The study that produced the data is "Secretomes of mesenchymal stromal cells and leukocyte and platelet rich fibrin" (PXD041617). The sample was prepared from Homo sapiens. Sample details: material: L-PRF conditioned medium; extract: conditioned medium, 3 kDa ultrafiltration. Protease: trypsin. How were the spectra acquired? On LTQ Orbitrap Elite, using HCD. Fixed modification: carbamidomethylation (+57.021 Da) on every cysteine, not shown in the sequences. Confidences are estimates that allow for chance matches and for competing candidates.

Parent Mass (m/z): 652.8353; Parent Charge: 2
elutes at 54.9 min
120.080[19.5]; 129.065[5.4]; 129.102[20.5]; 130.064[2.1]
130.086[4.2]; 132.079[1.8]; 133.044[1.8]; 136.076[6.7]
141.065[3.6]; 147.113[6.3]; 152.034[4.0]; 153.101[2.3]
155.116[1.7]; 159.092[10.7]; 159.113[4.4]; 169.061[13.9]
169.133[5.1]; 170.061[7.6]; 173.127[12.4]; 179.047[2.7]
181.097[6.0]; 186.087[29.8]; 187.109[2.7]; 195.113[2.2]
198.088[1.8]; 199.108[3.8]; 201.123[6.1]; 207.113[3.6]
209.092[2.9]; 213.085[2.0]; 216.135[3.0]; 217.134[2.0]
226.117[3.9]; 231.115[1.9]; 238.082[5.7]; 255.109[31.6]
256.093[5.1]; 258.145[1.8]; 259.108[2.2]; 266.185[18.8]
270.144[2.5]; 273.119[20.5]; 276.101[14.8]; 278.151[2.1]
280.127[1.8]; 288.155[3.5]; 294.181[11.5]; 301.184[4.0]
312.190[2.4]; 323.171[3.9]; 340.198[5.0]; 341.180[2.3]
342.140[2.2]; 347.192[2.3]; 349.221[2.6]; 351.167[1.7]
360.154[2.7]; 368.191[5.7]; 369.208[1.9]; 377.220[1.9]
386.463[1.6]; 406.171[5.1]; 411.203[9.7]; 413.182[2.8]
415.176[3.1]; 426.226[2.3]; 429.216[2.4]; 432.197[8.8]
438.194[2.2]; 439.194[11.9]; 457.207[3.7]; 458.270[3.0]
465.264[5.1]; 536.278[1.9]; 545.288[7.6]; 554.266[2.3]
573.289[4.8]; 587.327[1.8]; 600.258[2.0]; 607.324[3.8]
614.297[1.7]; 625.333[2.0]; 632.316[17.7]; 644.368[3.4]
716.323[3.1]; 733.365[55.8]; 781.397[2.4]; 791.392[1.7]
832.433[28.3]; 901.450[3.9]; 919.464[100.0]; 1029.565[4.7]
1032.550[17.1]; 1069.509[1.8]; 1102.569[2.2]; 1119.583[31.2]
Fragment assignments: imm C(cam) 133.044, int. SV-CO 159.113, b2-NH3+ 169.061, int. SI-CO 173.127, y1+ 179.047, b2+ 186.087, int. SV 187.109, int. SI 201.123, b3-H2O+ 255.109, b3-NH3+ 256.093, int. SIS-H2O 270.144, b3+ 273.119, y2+ 276.101, int. SIS 288.155, b4-H2O+ 368.191, y3-NH3+ 415.176, y3+ 432.197, int. TSIR 458.270, y4+ 545.288, y5+ 632.316, y6+ 733.365, y7+ 832.433, y8-H2O+ 901.450, y8+ 919.464, b10+ 1029.565, y9+ 1032.550, y10+ 1119.583
Best hit: GQSISVTSIRPC
Match confidence: 0.99
Precursor mass error: +0.5 ppm | Bond coverage: 10 of 11 | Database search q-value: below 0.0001 | Protein: Complement component C7 (C7, P10643) | Location: 827-838 | Organism: Homo sapiens | Observed mass: 1303.656 Da | Peptide ends: one end was not made by the enzyme | Stretches of unproven order: G1-Q2